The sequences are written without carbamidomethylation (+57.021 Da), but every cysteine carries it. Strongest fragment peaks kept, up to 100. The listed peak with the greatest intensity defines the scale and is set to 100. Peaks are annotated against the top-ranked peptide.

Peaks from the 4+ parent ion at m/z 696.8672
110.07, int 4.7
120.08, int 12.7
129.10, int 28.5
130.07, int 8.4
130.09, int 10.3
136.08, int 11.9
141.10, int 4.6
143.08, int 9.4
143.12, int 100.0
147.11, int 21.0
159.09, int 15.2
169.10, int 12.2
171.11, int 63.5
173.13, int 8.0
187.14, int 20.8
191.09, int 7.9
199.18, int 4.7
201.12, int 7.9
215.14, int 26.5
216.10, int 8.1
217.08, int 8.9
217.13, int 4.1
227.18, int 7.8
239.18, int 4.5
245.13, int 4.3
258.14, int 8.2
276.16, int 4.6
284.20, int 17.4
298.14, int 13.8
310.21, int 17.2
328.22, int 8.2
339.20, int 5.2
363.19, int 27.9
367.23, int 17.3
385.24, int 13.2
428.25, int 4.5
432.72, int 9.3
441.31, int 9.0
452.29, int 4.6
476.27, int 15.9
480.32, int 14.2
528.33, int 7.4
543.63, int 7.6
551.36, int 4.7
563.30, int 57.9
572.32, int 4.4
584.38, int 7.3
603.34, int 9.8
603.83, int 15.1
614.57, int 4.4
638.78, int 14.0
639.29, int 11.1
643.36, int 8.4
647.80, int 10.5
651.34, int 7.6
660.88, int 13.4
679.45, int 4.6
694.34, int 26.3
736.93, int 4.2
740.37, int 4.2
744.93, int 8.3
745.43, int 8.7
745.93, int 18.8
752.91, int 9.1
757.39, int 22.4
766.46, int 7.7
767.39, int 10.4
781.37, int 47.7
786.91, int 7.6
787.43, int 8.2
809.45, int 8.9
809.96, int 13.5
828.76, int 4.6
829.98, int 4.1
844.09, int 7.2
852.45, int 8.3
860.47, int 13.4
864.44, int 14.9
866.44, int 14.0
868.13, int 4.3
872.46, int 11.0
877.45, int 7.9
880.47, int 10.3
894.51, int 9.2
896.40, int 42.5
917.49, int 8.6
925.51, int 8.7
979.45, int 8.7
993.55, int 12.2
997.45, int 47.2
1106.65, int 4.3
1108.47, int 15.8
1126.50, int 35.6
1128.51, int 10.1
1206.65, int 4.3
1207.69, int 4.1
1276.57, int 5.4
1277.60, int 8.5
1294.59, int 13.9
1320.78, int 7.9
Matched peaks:
147.11	y1
276.16	y2
363.19	y3
476.27	y4
563.30	y5
694.34	y6
781.37	y7
896.40	y8
997.45	y9
1126.50	y10
1294.59	y12
647.80	y12++
171.11	b2
284.20	b3
385.24	b4
745.93	b14++
829.98	b16++
894.51	b17++
129.10	y1-H2O
130.09	y1-NH3
258.14	y2-H2O
979.45	y9-H2O
1108.47	y10-H2O
1276.57	y12-H2O
638.78	y12-H2O++
639.29	y12-NH3++
367.23	b4-H2O
480.32	b5-H2O
736.93	b14-H2O++
993.55	b19-H2O++
143.12	a2
141.10	internal-PA-CO
169.10	internal-PA
173.13	internal-SL-CO
187.14	internal-LT-CO
199.18	internal-IL-CO
201.12	internal-SL
215.14	internal-LT
216.10	internal-QS
217.08	internal-TD
227.18	internal-IL
298.14	internal-PAE
310.21	internal-LTI-H2O
328.22	internal-LTI
110.07	Imm-H
Peptide matches:
  AVLTILLAHKQSSQPAETDSMSLSEK - 99%
Elemental formula: C119H202N32O42S
Mass error: +0.8 ppm
Cleavages seen: 14 of 25
Neutral mass: 2783.440 Da
Order not shown by the fragments: A1-V2, I5-Q14, P15-A16

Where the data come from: The specimen is from Homo sapiens. Cleaved with trypsin. The data were collected using HCD fragmentation.